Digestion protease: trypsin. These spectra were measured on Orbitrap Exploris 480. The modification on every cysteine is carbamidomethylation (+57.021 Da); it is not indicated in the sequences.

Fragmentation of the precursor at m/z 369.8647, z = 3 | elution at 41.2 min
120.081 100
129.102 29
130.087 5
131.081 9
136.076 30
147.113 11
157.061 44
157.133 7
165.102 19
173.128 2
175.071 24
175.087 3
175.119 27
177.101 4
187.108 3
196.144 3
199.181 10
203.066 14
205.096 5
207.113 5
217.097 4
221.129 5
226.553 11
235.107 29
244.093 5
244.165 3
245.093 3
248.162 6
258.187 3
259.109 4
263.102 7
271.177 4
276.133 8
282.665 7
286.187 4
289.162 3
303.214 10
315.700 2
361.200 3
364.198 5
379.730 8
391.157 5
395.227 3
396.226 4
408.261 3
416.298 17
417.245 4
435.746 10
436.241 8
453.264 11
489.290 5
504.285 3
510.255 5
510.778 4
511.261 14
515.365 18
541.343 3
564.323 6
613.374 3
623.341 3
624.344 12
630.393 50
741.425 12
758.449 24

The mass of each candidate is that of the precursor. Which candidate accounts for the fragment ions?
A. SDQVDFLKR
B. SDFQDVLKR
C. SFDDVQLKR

Candidate B.

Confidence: high
Identified fragments: immonium F 120.081; y5 630.393; int DF-CO 235.107; y1 175.119; y6 758.449; a2 175.071; y4 515.365; y3 416.298; b2 203.066; y6-NH3 741.425; y7^2+ 453.264; y2 303.214; int FQ 276.133; y6^2+ 379.730; int DF 263.102; int QD 244.093; y8^2+ 510.778; y2-NH3 286.187; y4^2+ 258.187; y5^2+ 315.700